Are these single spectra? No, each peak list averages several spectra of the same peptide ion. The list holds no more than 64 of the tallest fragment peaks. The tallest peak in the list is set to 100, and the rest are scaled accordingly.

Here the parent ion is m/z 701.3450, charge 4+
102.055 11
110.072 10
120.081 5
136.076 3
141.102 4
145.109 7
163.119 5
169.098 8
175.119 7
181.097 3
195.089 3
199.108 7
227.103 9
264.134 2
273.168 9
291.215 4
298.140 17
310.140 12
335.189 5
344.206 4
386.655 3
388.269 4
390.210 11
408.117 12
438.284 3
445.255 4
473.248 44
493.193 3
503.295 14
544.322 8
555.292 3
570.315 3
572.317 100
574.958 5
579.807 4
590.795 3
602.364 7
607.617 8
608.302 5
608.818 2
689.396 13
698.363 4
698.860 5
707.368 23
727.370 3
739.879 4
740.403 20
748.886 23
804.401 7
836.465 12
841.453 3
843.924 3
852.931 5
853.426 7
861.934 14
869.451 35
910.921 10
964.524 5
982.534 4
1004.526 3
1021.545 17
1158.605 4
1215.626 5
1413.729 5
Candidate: (itraq4)-QAEVPAEIPET(ph)PTGHGQFSVLSQR, secure, 98%
Share of listed intensity explained: 85%
Taxon: Mus musculus
Residues the ladder does not order: P5-A6, P9-T11, P12-T13, S22-Q23
Interpreted peaks: 102.055 (E immonium), 110.072 (H immonium), 120.081 (F immonium), 141.102 (int PA-CO), 145.109 (whole tag), 169.098 (int PA), 175.119 (y1), 181.097 (int PT-H2O), 195.089 (int GH), 199.108 (int PT), 227.103 (int PE), 273.168 (b1), 298.140 (int PAE), 344.206 (b2), 390.210 (y3), 408.117 (int PET(ph)), 445.255 (a3), 473.248 (b3), 503.295 (y4), 544.322 (a4), 555.292 (b4-NH3), 572.317 (b4), 579.807 (y10++), 602.364 (y5), 607.617 (y16+++), 689.396 (y6), 698.363 (y13-H2O++), 698.860 (y13-NH3++), 707.368 (y13++), 740.403 (b6), 748.886 (y14-H3PO4++), 836.465 (y7), 841.453 (a7), 861.934 (y16-H3PO4++), 869.451 (b7), 910.921 (y16++), 964.524 (y8), 982.534 (b8), 1004.526 (y9-NH3), 1021.545 (y9), 1158.605 (y10), 1215.626 (y11), 1413.729 (y13)

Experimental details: In terms of species, the sample is from Mus musculus. Fragmentation method: HCD.